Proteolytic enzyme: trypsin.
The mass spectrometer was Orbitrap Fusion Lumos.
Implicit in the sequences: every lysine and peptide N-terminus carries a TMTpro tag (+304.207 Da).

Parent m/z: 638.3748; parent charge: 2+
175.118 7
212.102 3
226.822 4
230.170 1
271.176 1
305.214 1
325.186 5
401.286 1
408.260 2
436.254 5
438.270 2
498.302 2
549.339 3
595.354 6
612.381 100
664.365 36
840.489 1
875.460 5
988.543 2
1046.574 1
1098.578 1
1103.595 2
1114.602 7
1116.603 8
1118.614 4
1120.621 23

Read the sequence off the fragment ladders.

A precursor at m/z 638.3748 with charge 2+ means a neutral mass of 1274.735 Da.

y-ion series, C-terminus onward, starting at 19.018 (water plus a proton):
y1 175.118: +156.100 = R
y3 401.286: +226.168 = a mass that would fit L/I + L/I
y5 612.381: +211.095 = tentatively N + P, order unknown
y7 840.489: +228.108 = tentatively D + L/I, or E + V, or M + P, order unknown
Subtracting the last y ion from MH+: 435.25 = M with the terminal +304.21

Beginning at a proton (1.007), read the b ions from the N-terminus:
b1 436.254: +435.247 = M with the terminal +304.21
b2 549.339: +113.085 = L/I
b3 664.365: +115.026 = D
b5 875.460: +211.095 = tentatively N + P, order unknown
b6 988.543: +113.083 = L/I
From: last b ion; to: whole peptide (MH+ - H2O); difference: 269.19 = tentatively L/I + R, order unknown

b 988.543 plus y 175.118 differs from the neutral mass plus two protons by 113.09 = L/I

Partial sequence: MLD(211.095 Da)LLR. Leu and Ile weigh the same, so both are written L.

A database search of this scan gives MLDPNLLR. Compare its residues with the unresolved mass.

211.095: PN, 211.096 by calculation
Peptide mass: 1274.734 Da (calculated).

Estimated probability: 0.99
Assignments: y_1 (175.118) | y_3 (401.286) | y_5 (612.381) | y_7 (840.489) | b_1 (436.254) | b_2 (549.339) | b_3 (664.365) | b_5 (875.460) | b_6 (988.543) | y_2-NH3 (271.176) | y_4-NH3 (498.302) | y_5-NH3 (595.354) | a_1 (408.260) | internal PN (212.102) | internal PNL (325.186) | internal PNLL (438.270) | whole tag (305.214)